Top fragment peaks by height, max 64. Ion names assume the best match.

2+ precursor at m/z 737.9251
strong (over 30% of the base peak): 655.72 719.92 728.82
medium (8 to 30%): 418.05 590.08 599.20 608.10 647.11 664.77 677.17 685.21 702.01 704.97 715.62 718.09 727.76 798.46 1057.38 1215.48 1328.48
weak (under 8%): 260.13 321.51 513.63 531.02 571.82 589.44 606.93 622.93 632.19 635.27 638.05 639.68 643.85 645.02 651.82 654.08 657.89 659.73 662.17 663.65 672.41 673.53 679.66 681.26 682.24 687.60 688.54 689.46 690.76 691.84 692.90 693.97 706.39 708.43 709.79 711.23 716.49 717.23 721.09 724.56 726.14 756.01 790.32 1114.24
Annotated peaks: {"y2": 260.13, "y6": 677.17, "y7": 790.32, "y10": 1057.38, "b1": 418.05, "b4": 685.21, "b5": 798.46, "b9": 1215.48, "b10": 1328.48, "precursor-H2O^2": 728.82}
Peptide call: [TMTpro]-IGPILDNSTLQ (98%)
Mods: a TMTpro tag on the N-terminus
Molecular formula: C59[13C]7H112N14[15N]2O21
Precursor error: -0.5 ppm
Intensity explained: 21%
Cleavages seen: 5 of 10
Source protein: Serine/threonine-protein phosphatase 2A 65 kDa regulatory subunit A alpha isoform (PPP2R1A, P30153)
Position in protein: 547-557
Precursor neutral mass: 1473.836 Da
Peptide ends: one end was not made by the enzyme
Residues the ladder does not order: G2-I4, D6-T9

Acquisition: The sample analysed here came from Homo sapiens. The digest was prepared with trypsin. Instrument: Orbitrap Fusion Lumos; fragmentation: CID. Low-resolution MS/MS; allow 0.5 m/z on fragment masses.